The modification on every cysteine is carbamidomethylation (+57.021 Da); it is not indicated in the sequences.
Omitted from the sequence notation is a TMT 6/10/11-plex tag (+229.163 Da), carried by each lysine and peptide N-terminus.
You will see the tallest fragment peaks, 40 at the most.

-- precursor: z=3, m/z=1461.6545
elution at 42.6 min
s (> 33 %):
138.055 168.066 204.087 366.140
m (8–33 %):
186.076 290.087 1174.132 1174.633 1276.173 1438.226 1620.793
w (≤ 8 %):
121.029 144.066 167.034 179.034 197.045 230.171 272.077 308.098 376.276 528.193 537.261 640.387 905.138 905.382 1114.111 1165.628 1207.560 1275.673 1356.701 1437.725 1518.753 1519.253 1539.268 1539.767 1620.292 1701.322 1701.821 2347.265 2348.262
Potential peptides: unknown
Observed mass: 4381.942 Da

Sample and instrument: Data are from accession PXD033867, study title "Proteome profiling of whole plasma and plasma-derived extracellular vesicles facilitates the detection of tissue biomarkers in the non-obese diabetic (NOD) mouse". The analysed material came from Mus musculus. Conditions of this sample: strain: NOD; fraction: HiRIEF fraction 01. Digestion enzyme: trypsin. Instrument: Q Exactive HF; fragmentation: HCD.